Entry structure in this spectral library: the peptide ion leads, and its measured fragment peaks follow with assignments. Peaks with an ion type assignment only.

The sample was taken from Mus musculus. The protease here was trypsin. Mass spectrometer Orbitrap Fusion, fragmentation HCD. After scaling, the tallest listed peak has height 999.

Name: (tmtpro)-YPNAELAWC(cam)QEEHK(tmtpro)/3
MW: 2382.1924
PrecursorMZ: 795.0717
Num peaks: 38
102.055 52 Imm-E
110.072 159 Imm-H
159.092 456 Imm-W
212.103 139 int. PN
283.141 100 int. PNA
294.694 169 y2²⁺
305.216 279 tag ion
314.171 51 int. AEL
412.184 210 int. PNAE
440.286 304 a1
451.322 619 y1
468.280 999 b1
479.255 146 y5-NH3²⁺
487.765 63 y5²⁺
525.269 73 int. PNAEL
567.783 116 y6²⁺
588.381 571 y2
660.823 160 y7²⁺
679.377 232 b3
696.341 72 y8²⁺
699.415 78 y3-H2O
717.423 143 y3
722.420 73 a4
750.413 298 b4
828.454 68 y4-H2O
846.465 190 y4
851.460 82 a5
879.457 836 b5
956.513 70 y5-H2O
957.507 148 y5-NH3
958.473 127 y13²⁺
974.528 104 y5
992.540 364 b6
1063.577 566 b7
1134.557 228 y6
1249.655 68 b8
1320.633 112 y7
1391.671 108 y8
Probability correct: 99%

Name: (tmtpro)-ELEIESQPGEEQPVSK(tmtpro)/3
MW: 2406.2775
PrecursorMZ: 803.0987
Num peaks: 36
101.071 37 Imm-Q
102.055 69 Imm-E
155.082 126 int. PG
169.134 141 int. PV-CO
187.072 77 int. GE
197.129 70 int. PV
241.082 65 int. EE-H2O
259.093 37 int. EE
284.125 242 int. PGE
305.215 117 tag ion
316.115 56 int. GEE
367.741 101 y4²⁺
406.264 36 a1
413.168 238 int. PGEE
422.765 95 y5-H2O²⁺
434.259 186 b1
451.321 274 y1
538.354 582 y2
541.227 260 int. PGEEQ
547.343 130 b2
637.423 145 y3
637.851 87 y9²⁺
648.391 47 a3
676.386 671 b3
734.476 999 y4
761.475 39 a4
771.456 43 b4-H2O
789.471 321 b4
844.518 43 y5-H2O
845.508 103 y5-NH3
862.537 50 y5
918.513 349 b5
1005.548 180 b6
1115.593 254 b7-H2O
1133.604 284 b7
1274.692 73 y9
Probability correct: 99%

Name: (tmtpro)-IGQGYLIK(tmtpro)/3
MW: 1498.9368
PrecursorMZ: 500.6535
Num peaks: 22
101.071 29 Imm-Q
136.076 909 Imm-Y
186.088 26 int. GQ
199.181 91 int. LI-CO
227.175 16 int. LI
282.707 29 y2²⁺
305.215 126 tag ion
390.305 81 a1
418.300 262 b1
451.321 999 y1
475.321 193 b2
564.406 555 y2
575.385 55 a3
603.381 235 b3
632.409 36 a4
643.377 33 b4-NH3
660.402 937 b4
677.490 154 y3
795.471 281 a5
823.466 471 b5
908.559 28 a6
936.550 114 b6
Probability correct: 99%

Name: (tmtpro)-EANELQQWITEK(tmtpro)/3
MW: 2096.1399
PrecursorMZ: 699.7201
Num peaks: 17
101.071 134 Imm-Q
102.055 116 Imm-E
159.092 530 Imm-W
305.216 112 tag ion
434.259 164 b1
451.321 459 y1
505.296 111 b2
580.364 226 y2
619.339 280 b3
681.413 749 y3
720.387 146 a4
748.382 999 b4
794.498 358 y4
861.467 489 b5
980.577 179 y5
989.525 350 b6
1117.584 248 b7
Probability correct: 99%

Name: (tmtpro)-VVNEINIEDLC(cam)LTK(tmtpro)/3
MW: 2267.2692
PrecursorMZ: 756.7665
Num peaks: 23
102.055 67 Imm-E
200.139 149 int. IN-CO
228.134 228 int. IN
305.215 118 tag ion
357.177 68 int. NEI
358.163 100 int. IED
404.284 271 b1
451.321 830 y1
472.204 77 int. NIED
503.353 246 b2
552.369 784 y2
617.396 259 b3
665.453 353 y3
718.444 66 a4
746.439 999 b4
817.445 132 y11-H2O²⁺
825.484 339 y4
859.523 428 b5
938.567 52 y5
973.566 618 b6
1053.595 81 y6
1086.649 150 b7
1330.719 121 b9
Probability correct: 99%